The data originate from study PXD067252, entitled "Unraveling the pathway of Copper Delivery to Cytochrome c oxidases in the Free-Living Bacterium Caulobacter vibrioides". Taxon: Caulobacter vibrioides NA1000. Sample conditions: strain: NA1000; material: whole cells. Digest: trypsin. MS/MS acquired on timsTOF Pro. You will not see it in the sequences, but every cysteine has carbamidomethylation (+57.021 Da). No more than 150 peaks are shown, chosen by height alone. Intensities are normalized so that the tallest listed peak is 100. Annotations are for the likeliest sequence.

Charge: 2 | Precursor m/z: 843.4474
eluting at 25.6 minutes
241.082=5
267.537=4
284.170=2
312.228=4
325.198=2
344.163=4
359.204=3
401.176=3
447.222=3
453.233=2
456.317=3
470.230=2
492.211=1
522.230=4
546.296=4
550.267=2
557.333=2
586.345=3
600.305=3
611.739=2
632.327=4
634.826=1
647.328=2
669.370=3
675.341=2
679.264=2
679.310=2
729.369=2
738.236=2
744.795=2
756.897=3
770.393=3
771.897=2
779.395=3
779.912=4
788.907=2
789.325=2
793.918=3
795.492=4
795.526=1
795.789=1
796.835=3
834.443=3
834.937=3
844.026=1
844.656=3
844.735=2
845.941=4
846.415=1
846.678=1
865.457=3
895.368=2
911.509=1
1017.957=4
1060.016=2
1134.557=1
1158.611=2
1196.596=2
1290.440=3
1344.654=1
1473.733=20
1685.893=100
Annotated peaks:
mz,ion
284.170,y2
453.233,b4-H2O
675.341,b6
770.393,b14^2
793.918,y14^2
795.492,y7
834.443,precursor-H2O^2
834.937,precursor-H2O^2+i
1158.611,y10
1473.733,y13
1685.893,precursor
First choice: VIEEGFTDKNGVLHK [0.99]
Mods: none
Theoretical neutral mass: 1684.8784 Da
Matched intensity: 53%
Bonds covered: 7 of 14
Source protein: K(+)-insensitive pyrophosphate-energized proton pump (hppA, Q9A8J0)
Taxon: Caulobacter vibrioides
Observed mass: 1684.880 Da